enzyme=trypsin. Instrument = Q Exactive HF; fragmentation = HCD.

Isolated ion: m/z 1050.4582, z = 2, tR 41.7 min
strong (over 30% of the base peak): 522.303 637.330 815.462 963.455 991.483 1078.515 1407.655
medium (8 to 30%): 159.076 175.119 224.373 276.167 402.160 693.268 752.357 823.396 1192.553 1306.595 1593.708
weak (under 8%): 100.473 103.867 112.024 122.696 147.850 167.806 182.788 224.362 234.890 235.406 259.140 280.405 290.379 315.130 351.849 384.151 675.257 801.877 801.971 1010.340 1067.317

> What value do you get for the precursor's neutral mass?
2098.902 Da = 2 × (m/z − 1.00728).

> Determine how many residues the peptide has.
21 amino acid residues.

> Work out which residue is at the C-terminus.
Arginine, symbol R.

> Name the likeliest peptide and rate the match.
TGSSSSGETNNSPAADDFVTR (99%)

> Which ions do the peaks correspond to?
b2 (159.076), y1 (175.119), y2-NH3 (259.140), y2 (276.167), b4-H2O (315.130), b5-H2O (402.160), y4 (522.303), y5 (637.330), b8-H2O (675.257), b8 (693.268), y6 (752.357), y7 (823.396), y9 (991.483), y10 (1078.515), y11 (1192.553), y12 (1306.595), y13 (1407.655), y15 (1593.708)

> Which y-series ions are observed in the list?
y1, y2, y4, y5, y6, y7, y9, y10, y11, y12, y13 and y15.

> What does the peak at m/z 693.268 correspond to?
That's b8 at m/z 693.268, in other words the first 8 residues (TGSSSSGE), charge 1+.

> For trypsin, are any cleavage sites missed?
No.

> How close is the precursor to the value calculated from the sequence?
Compared with the calculated m/z (1050.4592), the error amounts to -1.0 ppm.